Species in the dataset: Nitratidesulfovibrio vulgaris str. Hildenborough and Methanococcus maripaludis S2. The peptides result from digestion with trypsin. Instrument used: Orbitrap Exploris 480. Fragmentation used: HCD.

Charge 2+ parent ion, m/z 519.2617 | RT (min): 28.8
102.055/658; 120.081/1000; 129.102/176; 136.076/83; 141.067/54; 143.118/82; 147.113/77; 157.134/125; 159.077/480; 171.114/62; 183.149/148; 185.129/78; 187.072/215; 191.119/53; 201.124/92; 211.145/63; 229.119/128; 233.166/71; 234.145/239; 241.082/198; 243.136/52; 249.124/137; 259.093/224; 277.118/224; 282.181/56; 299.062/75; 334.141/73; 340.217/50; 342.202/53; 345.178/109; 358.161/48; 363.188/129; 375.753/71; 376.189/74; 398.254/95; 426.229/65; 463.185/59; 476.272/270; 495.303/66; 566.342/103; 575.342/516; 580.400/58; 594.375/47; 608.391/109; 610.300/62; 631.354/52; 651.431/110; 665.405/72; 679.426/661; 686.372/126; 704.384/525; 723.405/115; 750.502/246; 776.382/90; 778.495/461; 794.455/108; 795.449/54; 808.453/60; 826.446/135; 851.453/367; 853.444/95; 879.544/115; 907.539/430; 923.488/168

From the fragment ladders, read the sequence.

The precursor's neutral mass is 1036.509 Da, given m/z 519.2617 and charge 2+.

The y series goes from the C-terminus, and its starting value is water plus a proton (19.018):
y1 147.113: +128.095 = K
y2 234.145: +87.032 = S
y3 363.188: +129.043 = E
y4 476.272: +113.084 = L/I
y5 575.342: +99.070 = V
y6 704.384: +129.042 = E
y7 851.453: +147.069 = F
MH+ exceeds the last y ion by 186.06, corresponding to a gap that may be W, or A + D, or E + G (this step gives no order)

Start at 1.007 (a proton) and follow the b series from the N-terminus:
b? 187.072: +186.065 = a gap that may be W, or A + D, or E + G (this step gives no order)
b? 334.141: +147.069 = F
b? 463.185: +129.044 = E

What the steps support is {186.065}FEVLESK; they leave the rest open. I and L are not distinguished.

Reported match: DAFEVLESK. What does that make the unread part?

DA weighs 186.064, for the gap of 186.065.
Calculated mass 1036.508 Da; observed 1036.509 Da.

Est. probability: 0.99
Explained peaks: 147.113 [y1], 234.145 [y2], 363.188 [y3], 476.272 [y4], 575.342 [y5], 704.384 [y6], 851.453 [y7], 426.229 [y7^2], 187.072 [b2], 334.141 [b3], 463.185 [b4], 129.102 [y1-H2O], 345.178 [y3-H2O], 686.372 [y6-H2O], 159.077 [a2], 342.202 [internal EVL], 376.189 [internal FEV], 102.055 [E immonium], 120.081 [F immonium]